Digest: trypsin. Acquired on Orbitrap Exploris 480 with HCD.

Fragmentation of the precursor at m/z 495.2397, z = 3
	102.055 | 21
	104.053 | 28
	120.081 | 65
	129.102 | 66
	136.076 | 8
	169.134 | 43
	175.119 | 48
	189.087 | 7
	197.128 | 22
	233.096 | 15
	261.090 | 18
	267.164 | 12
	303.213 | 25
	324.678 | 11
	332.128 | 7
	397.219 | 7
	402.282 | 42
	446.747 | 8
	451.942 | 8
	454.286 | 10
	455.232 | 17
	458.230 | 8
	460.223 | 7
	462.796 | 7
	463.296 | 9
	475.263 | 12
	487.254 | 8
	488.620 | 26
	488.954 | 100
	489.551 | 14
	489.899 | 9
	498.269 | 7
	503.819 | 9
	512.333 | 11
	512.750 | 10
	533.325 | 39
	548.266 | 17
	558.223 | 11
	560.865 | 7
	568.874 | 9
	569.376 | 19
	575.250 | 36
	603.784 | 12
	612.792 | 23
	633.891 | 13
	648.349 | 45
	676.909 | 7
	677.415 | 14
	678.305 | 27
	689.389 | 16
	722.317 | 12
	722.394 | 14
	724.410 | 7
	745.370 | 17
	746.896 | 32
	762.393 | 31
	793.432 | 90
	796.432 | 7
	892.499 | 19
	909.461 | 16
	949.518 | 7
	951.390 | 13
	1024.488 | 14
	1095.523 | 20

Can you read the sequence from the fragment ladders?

Precursor record: m/z 495.2397 | charge 3+ | neutral mass 1482.697 Da.

y-ion series, C-terminus onward, starting at 19.018 (water plus a proton):
y1 175.119: +156.101 = R
y2 303.213: +128.094 = K
y3 402.282: +99.069 = V
y4 533.325: +131.043 = M
y5 648.349: +115.024 = D
y6 762.393: +114.044 = N
y7 909.461: +147.068 = F
y8 1024.488: +115.027 = D
y9 1095.523: +71.035 = A
Subtracting the last y ion from MH+: 388.18 = residues not identified by this step

Reading from the N-terminal end, the b series starts at a proton (1.007):
b? 460.223: +459.216 = residues not identified by this step
b? 575.250: +115.027 = D
b? 722.317: +147.067 = F
b? 951.390: +229.073 = possibly D + N (order not shown)

From these steps alone: [388.18 Da]ADFNDMVKR.

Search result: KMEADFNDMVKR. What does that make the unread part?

- KME: calculated 388.178, observed 388.18
Peptide mass: 1482.696 Da (calculated).

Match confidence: near certain
Ions assigned:
ion	m/z
E immonium	102.055
M immonium	104.053
F immonium	120.081
y1	175.119
ME-28 internal	233.096
ME internal	261.090
y4(2+)	267.164
y2	303.213
y5(2+)	324.678
MEA internal	332.128
y3	402.282
y7(2+)	455.232
b4	460.223
y8(2+)	512.750
y4	533.325
y9(2+)	548.266
b5-17	558.223
b5	575.250
y10-18(2+)	603.784
y10(2+)	612.792
y5	648.349
y11(2+)	678.305
b6	722.317
y6-17	745.370
y6	762.393
y7	909.461
b8	951.390
y8	1024.488
y9	1095.523